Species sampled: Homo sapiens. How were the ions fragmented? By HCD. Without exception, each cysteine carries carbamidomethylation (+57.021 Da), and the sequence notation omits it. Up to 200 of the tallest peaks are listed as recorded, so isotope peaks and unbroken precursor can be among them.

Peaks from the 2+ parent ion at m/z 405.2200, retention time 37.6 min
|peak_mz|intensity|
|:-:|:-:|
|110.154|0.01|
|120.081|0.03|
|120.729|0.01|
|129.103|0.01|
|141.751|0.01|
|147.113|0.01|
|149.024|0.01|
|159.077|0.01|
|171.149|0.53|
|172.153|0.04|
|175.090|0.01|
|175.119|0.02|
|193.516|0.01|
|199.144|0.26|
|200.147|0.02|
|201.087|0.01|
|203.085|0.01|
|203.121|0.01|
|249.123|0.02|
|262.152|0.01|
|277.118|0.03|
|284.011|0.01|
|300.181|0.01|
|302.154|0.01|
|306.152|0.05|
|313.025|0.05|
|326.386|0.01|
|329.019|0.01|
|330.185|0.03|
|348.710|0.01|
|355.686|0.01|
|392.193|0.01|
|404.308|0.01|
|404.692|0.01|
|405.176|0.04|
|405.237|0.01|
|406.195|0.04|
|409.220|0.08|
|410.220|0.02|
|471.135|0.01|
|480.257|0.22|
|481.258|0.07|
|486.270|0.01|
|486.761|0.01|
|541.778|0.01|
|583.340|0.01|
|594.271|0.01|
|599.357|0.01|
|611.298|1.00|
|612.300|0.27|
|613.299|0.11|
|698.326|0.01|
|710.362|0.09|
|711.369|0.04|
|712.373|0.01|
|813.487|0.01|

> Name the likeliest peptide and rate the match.
VVMAFSR
Certainty: very high, 99%

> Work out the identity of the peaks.
mz,ion
120.081,imm(F)
171.149,a2
172.153,a2 M+1
175.090,int MA-28
175.119,y1
199.144,b2
200.147,b2 M+1
203.085,int MA
262.152,y2
302.154,int VMA
306.152,y5^2+
330.185,b3
355.686,y6^2+
392.193,y3-17
409.220,y3
410.220,y3 M+1
480.257,y4
481.258,y4 M+1
594.271,y5-17
611.298,y5
612.300,y5 M+1
613.299,y5 M+2
710.362,y6
711.369,y6 M+1
712.373,y6 M+2

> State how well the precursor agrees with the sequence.
The mass error is -1.4 ppm, as the calculated m/z is 405.2205.

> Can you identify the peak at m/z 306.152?
Ion: y5^2+. m/z: 306.152. Corresponds to the last 5 residues (MAFSR), charge 2+.

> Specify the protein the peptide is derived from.
Beta-catenin-interacting protein 1 (CTNNBIP1, Q9NSA3), residues 67 to 73.